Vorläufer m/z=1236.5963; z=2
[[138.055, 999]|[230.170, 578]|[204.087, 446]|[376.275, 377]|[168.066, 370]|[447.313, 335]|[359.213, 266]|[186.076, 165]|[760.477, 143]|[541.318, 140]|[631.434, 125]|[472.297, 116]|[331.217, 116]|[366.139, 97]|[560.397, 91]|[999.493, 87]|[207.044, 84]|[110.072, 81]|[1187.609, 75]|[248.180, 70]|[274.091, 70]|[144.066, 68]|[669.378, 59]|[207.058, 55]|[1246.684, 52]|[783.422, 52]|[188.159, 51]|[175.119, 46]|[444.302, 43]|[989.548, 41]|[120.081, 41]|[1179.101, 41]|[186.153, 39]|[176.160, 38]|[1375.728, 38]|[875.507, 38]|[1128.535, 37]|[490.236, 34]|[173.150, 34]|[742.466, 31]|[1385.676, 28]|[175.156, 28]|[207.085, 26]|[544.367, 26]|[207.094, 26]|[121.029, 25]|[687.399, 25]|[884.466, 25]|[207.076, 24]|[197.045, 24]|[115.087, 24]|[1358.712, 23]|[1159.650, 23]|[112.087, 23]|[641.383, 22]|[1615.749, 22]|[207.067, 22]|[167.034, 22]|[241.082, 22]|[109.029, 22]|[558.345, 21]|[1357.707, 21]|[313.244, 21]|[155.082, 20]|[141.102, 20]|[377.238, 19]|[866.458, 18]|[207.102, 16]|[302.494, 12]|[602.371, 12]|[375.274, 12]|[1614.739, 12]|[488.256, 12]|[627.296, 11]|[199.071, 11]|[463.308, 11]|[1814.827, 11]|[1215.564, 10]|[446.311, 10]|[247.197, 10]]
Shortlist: {"[TMT6plex]-ELS[Phospho]QNTDESGLNDEAIAK[TMT6plex]": "85%", "[TMT6plex]-ELSQNT[Phospho]DESGLNDEAIAK[TMT6plex]": "10%"}
Localization is not certain.
Modified residues: a TMT 6/10/11-plex tag on the N-terminus, phosphorylation on S3 and a TMT 6/10/11-plex tag on K18
Chemical formula: C94[13C]8H169N24[15N]2O42P
Calculated mass: 2471.1834 Da
Source protein: Replication factor C subunit 1 (RFC1, P35251)
Species: Homo sapiens
Peak identities for the leading candidate:
y1: 376.275
y2: 447.313
y3: 560.397
y4: 631.434
y5: 760.477
y6: 875.507
y7: 989.548
y9: 1159.650
y10: 1246.684
y11: 1375.728
b1: 359.213
b2: 472.297
y5-18: 742.466
y11-18: 1357.707
y11-17: 1358.712
b3-98: 541.318
b4-98: 669.378
b5-98: 783.422
b6-98: 884.466
b7-98: 999.493
b8-98: 1128.535
b9-98: 1215.564
b11-98: 1385.676
b13-98: 1614.739
b15-98: 1814.827
a1: 331.217
a2: 444.302
precursor-98^2: 1187.609
cleaved tag: 230.170
b13-98+i: 1615.749

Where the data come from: Derived from Homo sapiens. Recorded for this sample: strain: MCF-7; material: cells; mixed conditions: estrogen; estrogen plus rapamycin. Acquired on Q Exactive.